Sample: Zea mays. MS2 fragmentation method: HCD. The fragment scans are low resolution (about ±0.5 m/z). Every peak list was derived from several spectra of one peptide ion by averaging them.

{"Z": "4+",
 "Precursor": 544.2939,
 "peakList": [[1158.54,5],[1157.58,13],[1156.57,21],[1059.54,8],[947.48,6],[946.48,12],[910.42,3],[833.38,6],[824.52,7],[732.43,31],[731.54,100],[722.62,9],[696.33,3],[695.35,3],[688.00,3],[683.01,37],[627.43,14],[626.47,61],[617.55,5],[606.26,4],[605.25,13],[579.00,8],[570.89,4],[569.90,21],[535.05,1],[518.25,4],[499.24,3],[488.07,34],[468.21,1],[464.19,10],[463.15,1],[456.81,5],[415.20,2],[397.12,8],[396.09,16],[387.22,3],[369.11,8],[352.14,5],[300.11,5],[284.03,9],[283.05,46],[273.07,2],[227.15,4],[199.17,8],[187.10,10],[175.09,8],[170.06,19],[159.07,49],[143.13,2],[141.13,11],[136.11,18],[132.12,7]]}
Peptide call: EGNLIWPLLLDHVRPDMR, confident
Mods: none
Calculated monoisotopic mass: 2173.1466 Da
Bonds covered: 10 of 17
Organism: Zea mays
Order taken from the database: E1-G2, N3-I5, L10-D11, V13-R14, P15-M17
Ions assigned: 159.07 [immonium W] | 175.09 [y1] | 187.10 [b2] | 273.07 [a3] | 283.05 [b3-H2O] | 387.22 [y6^2] | 396.09 [b4-H2O] | 488.07 [y12^3] | 499.24 [a5] | 518.25 [y4] | 569.90 [y9^2] | 626.47 [y10^2] | 683.01 [y11^2] | 695.35 [b6-H2O] | 696.33 [b6-NH3] | 722.62 [y12-H2O^2] | 731.54 [y12^2] | 824.52 [y13^2] | 910.42 [y7]